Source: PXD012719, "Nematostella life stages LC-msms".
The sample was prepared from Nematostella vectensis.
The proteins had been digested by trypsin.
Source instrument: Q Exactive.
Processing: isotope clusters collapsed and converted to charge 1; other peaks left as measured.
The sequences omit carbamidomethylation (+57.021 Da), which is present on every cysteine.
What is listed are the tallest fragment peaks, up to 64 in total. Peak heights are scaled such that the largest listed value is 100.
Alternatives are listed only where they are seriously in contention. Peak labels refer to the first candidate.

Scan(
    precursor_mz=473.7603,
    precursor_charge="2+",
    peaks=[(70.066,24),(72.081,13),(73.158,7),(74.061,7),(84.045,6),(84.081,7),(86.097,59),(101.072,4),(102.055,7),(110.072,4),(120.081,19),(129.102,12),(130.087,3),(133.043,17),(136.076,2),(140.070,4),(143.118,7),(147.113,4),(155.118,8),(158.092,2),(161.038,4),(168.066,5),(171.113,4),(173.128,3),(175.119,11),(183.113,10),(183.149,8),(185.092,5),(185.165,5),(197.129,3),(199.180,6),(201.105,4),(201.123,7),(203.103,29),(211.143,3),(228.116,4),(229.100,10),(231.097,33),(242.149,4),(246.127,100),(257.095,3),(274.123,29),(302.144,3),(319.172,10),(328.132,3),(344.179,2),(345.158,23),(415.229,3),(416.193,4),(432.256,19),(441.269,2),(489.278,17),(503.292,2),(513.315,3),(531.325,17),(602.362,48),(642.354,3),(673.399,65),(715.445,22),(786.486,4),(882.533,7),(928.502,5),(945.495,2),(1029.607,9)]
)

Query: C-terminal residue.
R, that is, arginine.

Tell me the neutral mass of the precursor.
945.506 Da, found by subtracting 1.00728 from the m/z and multiplying the difference by 2.

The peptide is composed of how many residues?
Length: 9 residues.

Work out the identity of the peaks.
y1 175.119; y3 319.172; y4 432.256; y5 531.325; y6 602.362; y7 673.399; y8 786.486; b2 274.123; b3 345.158; b4 416.193; y1-NH3 158.092; y3-NH3 302.144; y4-NH3 415.229; y5-H2O 513.315; a1 133.043; a2 246.127; internal AV-CO 143.118; internal AV 171.113; internal AAV 242.149; imm. V 72.081; imm. L/I 86.097

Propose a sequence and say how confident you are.
CLAAVLGSR - 99%